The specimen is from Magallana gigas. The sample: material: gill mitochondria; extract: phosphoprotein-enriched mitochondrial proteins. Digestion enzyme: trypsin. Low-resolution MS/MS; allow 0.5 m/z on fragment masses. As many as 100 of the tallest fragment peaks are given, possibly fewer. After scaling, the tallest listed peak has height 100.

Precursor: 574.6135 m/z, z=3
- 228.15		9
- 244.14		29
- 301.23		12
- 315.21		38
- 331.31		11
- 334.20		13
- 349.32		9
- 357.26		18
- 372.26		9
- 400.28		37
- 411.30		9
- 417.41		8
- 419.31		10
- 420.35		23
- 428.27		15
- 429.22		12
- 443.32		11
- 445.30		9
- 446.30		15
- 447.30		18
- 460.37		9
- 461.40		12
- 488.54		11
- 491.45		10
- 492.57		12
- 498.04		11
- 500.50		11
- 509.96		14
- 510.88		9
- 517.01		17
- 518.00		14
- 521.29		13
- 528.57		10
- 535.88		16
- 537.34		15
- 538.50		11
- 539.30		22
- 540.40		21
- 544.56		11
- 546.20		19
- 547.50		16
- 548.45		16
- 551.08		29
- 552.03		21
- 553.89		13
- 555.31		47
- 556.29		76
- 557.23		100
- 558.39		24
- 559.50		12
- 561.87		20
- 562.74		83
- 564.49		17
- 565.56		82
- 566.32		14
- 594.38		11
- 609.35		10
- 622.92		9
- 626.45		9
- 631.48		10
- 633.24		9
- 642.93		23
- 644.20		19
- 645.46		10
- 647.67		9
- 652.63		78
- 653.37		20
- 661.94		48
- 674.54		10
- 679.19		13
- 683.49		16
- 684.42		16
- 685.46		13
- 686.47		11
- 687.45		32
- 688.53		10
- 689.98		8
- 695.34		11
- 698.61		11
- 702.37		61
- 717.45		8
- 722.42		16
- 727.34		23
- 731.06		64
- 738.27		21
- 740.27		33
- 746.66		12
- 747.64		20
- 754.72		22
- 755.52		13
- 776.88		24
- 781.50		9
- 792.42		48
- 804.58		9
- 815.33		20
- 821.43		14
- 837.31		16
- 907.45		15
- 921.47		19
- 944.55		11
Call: NEGVPQLFGGATMASSR (confidence 99%)
Modified residues: none | Intensity explained: 17% | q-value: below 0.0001 | Measured neutral mass: 1720.819 Da | Residues whose order the peaks leave open: P5-F8, T12-M13, S16-R17
Assigned peaks:
- 349.32: y3
- 420.35: y4
- 419.31: y9++
- 661.94: y13++
- 740.27: y15++
- 804.58: y16++
- 244.14: b2
- 301.23: b3
- 400.28: b4
- 443.32: b8++
- 500.50: b10++
- 535.88: b11++
- 687.45: b14++
- 731.06: b15++